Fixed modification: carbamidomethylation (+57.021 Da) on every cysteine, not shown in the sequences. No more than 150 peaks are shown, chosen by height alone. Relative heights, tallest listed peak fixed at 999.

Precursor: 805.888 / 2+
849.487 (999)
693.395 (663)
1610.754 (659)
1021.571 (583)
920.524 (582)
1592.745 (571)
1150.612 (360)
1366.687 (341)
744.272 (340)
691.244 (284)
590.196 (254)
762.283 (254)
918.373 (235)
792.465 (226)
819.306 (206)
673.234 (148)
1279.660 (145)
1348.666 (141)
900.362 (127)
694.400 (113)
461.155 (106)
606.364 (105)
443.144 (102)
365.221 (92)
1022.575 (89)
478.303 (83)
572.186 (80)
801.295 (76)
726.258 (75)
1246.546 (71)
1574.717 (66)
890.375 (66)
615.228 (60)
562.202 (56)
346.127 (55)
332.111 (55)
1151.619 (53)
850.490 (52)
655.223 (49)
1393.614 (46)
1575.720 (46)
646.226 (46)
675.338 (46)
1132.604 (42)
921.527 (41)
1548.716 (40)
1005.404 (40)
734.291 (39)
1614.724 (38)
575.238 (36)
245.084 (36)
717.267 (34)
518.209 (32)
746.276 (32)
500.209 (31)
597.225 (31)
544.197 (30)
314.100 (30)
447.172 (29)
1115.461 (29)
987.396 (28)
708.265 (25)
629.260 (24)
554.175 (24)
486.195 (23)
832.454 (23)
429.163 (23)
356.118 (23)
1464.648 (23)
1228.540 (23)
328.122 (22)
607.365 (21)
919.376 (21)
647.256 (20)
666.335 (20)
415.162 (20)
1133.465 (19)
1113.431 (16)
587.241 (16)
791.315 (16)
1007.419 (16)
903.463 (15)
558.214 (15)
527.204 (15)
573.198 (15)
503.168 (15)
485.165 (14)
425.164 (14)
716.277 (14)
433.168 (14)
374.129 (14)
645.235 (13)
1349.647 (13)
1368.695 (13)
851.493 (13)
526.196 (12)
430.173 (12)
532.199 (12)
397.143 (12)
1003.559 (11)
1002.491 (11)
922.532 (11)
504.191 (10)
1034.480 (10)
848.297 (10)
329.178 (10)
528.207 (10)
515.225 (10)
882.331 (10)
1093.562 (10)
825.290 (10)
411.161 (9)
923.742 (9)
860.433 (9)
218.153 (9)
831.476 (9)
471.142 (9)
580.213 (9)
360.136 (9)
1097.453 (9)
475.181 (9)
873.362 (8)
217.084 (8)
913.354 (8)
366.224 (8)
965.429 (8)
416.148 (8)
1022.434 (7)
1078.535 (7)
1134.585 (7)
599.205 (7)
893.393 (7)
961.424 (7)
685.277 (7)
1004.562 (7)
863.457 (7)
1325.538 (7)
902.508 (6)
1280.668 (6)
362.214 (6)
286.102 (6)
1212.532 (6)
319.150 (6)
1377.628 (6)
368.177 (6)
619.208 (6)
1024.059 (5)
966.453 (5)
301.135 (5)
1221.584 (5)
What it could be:
1) DESEETAGVSQLFAK | 99%
Mods: none | Calculated mass: 1609.7471 Da | Share of listed intensity explained: 79% | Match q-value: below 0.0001 | Neutral mass: 1609.761 Da | Order not shown by the fragments: D1-E2
Explained peaks:
a2	217.084
y2	218.153
b3-H2O	314.100
b3	332.111
int ESE	346.127
y3	365.221
y3 M+1	366.224
b4-H2O	443.144
int SEET	447.172
b4	461.155
y4	478.303
a5	562.202
b5-H2O	572.186
b5	590.196
y5	606.364
y5 M+1	607.365
b6-H2O	673.234
y13-NH3(2+)	675.338
b6	691.244
y6	693.395
y6 M+1	694.400
a7	734.291
b7-H2O	744.272
b7	762.283
y7	792.465
b8-H2O	801.295
b8	819.306
y8-H2O	831.476
y8-NH3	832.454
y8	849.487
y8 M+1	850.490
y8 M+2	851.493
a9	890.375
b9-H2O	900.362
y9-H2O	902.508
b9	918.373
b9 M+1	919.376
y9	920.524
y9 M+1	921.527
y9 M+2	922.532
b10-H2O	987.396
y10-H2O	1003.559
y10-H2O M+1	1004.562
b10	1005.404
y10	1021.571
y10 M+1	1022.575
b11-H2O	1115.461
y11-H2O	1132.604
b11	1133.465
y11	1150.612
y11 M+1	1151.619
b12-H2O	1228.540
b12	1246.546
y12	1279.660
y12 M+1	1280.668
y13	1366.687
b13	1393.614
b14	1464.648
parent	1610.754

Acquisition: The sample under study is from Phytophthora nicotianae. The study asks which membrane proteins of Phytophthora parasitica zoospores could mediate environmental sensing, and whether they are polarized between flagella and cell body. Flagella and cell bodies were separated by vortexing, enriched for membrane proteins, gel-fractionated into bands and analysed by label-free LC-MS/MS in four biological replicates per fraction. Experimental condition: material: zoospore flagella membrane fraction; time: zoospore stage; medium: V8 liquid medium, then 2% water agar for 7 days, zoospores released in water; extract: membrane-enriched (Mem-PER), SDS-PAGE gel band in-gel tryptic digest. The digest was prepared with trypsin. Instrument: timsTOF Pro.